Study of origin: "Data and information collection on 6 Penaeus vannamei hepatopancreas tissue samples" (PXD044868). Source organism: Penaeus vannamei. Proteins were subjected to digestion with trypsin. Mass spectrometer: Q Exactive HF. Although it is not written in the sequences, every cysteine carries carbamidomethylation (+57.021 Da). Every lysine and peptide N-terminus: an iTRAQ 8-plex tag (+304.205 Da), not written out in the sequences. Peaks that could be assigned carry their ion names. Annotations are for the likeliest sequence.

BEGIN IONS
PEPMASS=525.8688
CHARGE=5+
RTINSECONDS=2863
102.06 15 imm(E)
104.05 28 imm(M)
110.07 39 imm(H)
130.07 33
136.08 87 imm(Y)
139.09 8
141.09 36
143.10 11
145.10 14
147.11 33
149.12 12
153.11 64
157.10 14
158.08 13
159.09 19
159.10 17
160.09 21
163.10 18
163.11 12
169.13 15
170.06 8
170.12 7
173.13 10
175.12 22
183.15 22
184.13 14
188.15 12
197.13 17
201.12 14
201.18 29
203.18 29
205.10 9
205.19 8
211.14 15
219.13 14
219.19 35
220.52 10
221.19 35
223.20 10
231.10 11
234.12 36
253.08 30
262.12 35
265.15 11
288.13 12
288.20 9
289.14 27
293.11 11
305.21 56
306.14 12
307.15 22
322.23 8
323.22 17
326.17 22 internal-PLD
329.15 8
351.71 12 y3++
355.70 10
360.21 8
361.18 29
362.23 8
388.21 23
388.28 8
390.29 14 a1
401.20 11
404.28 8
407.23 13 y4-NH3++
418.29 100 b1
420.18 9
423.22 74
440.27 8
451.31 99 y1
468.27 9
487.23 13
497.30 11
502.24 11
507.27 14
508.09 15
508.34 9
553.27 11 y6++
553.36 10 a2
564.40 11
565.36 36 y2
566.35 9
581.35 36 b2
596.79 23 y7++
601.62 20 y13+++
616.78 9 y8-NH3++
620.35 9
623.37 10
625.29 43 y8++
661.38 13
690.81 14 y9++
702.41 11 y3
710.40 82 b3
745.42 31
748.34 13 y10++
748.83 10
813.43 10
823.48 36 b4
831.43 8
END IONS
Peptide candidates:
#1 LYELPPLDMGSCDQHNK 99%
PTMs: only the fixed ones; Monoisotopic mass: 2624.3188 Da; Intensity explained: 36%; Backbone bonds with an ion: 12 of 16; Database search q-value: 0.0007; Measured neutral mass: 2624.308 Da; Cleavage: one end was not made by the enzyme; Stretches of unproven order: P5-L7, C12-Q14